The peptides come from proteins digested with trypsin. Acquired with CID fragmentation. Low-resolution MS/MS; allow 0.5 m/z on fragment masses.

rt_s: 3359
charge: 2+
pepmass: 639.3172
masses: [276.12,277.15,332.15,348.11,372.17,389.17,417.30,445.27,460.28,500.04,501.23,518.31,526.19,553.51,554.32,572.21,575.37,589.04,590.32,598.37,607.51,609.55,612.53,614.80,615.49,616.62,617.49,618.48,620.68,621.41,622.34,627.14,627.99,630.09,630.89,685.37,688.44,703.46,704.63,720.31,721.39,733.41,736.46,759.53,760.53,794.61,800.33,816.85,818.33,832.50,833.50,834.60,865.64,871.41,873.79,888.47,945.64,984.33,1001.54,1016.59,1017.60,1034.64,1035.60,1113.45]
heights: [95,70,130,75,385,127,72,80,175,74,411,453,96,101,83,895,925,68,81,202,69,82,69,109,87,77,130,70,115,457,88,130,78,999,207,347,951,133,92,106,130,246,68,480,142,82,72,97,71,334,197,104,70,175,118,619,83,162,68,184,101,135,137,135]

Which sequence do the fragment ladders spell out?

Precursor m/z 639.3172, charge 2+, neutral mass 1276.620 Da.

The y ions, taken from the C-terminus, build up from water plus a proton (19.018):
y2 276.12: +257.10 = maybe A + W, or E + K/Q, or R + T; order not shown
y3 389.17: +113.05 = L/I
y4 460.28: +71.11 = A
y5 575.37: +115.09 = D
y6 688.44: +113.07 = L/I
y7 759.53: +71.09 = A
y8 888.47: +128.94 = E
y9 1035.60: +147.13 = possibly F, or M(+15.99)
Gap from the last y ion to MH+: 242.03 = maybe E + L/I, or K/Q + N; order not shown

b ladder as read from the N-terminus, with a proton (1.007) as the base:
b? 590.32: +589.31 = an unread stretch
b? 703.46: +113.14 = L/I
b? 818.33: +114.87 = D

The steps fix {242.03}{147.13}EALDAL{257.10}, where a mass stands for residues that they leave open. Read L as L or I.

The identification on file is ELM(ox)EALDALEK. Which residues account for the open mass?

EL accounts for the 242.03 gap (calc. 242.127).
M(ox) accounts for the 147.13 gap (calc. 147.035).
EK accounts for the 257.10 gap (calc. 257.138).
Calculated mass 1276.622 Da; observed 1276.620 Da.

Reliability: high
Matched peaks: 630.09 is prec-H2O++, 688.44 is y6, 575.37 is y5, 572.21 is b5-H2O, 888.47 is y8, 759.53 is y7, 518.31 is y9++, 501.23 is b4-H2O, 372.17 is b3-H2O, 685.37 is b6-H2O, 871.41 is b8-H2O, 460.28 is y4, 760.53 is y7 M+1, 1035.60 is y9, 703.46 is b6, 389.17 is y3, 276.12 is y2, 590.32 is b5, 800.33 is b7-H2O, 818.33 is b7